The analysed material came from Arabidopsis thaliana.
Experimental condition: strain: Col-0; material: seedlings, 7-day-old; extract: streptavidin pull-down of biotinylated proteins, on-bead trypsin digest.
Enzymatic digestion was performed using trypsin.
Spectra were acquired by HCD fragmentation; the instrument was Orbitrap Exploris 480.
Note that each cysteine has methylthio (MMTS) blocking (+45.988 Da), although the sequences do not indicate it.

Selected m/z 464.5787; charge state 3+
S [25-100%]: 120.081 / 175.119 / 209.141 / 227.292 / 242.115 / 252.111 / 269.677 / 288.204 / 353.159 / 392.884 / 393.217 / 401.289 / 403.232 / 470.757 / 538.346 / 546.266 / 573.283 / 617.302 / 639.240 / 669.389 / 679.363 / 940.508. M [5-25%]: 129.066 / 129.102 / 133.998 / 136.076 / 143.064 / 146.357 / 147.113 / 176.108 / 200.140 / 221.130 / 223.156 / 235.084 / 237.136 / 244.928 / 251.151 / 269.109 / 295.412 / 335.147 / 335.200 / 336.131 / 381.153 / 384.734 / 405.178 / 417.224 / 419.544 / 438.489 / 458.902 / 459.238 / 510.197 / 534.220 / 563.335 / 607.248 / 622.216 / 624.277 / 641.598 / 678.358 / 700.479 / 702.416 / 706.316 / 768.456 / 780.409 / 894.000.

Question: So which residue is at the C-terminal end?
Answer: Arginine, i.e. R.

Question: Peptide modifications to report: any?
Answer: No, none.

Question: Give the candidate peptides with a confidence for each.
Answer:
* TNHVGDVMHLLR [confident]

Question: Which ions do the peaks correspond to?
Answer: 288.204 [y2], 538.346 [y4], 269.677 [y4++], 401.289 [y3], 175.119 [y1], 940.508 [y8], 470.757 [y8++], 393.217 [y10+++ isotope], 669.389 [y5], 392.884 [y10+++], 353.159 [b3], 252.111 [internal-NH], 209.141 [internal-HV-CO], 237.136 [internal-HV], 624.277 [b6], 335.200 [y5++], 335.147 [b3-H2O], 223.156 [internal-HL-CO], 768.456 [y6], 706.316 [b7-NH3], 459.238 [precursor-NH3+++ isotope], 384.734 [y6++], 607.248 [b6-NH3], 458.902 [precursor-NH3+++], 336.131 [b3-NH3], 269.109 [internal-MH], 251.151 [internal-HL]